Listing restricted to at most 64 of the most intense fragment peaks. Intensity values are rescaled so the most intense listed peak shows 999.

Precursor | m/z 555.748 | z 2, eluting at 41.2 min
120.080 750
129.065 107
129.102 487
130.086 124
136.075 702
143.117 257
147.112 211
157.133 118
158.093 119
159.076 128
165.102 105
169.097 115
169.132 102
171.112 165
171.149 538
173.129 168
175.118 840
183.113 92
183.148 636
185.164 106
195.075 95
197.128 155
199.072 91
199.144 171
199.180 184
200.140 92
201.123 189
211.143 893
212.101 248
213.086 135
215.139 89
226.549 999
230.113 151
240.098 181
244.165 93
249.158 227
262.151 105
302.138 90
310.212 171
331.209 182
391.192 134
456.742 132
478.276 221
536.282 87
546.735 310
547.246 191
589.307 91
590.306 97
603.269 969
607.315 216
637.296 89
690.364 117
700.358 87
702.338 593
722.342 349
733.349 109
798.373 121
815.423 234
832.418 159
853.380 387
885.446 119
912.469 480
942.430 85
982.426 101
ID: QEMDEFGVR (confidence 0.99)
Observed mass: 1109.481 Da
Order taken from the database: G7-V8
Annotated peaks: 175.118 -> y_1, 331.209 -> y_3, 478.276 -> y_4, 607.315 -> y_5, 722.342 -> y_6, 853.380 -> y_7, 982.426 -> y_8, 158.093 -> y_1-NH3, 589.307 -> y_5-H2O, 240.098 -> b_2-H2O, 230.113 -> a_2, 546.735 -> p-H2O++, 120.080 -> imm(F)

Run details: Experimental condition: material: tomb wall material. The proteins were cleaved with trypsin. Measurements were performed with Orbitrap Exploris 480 as the instrument.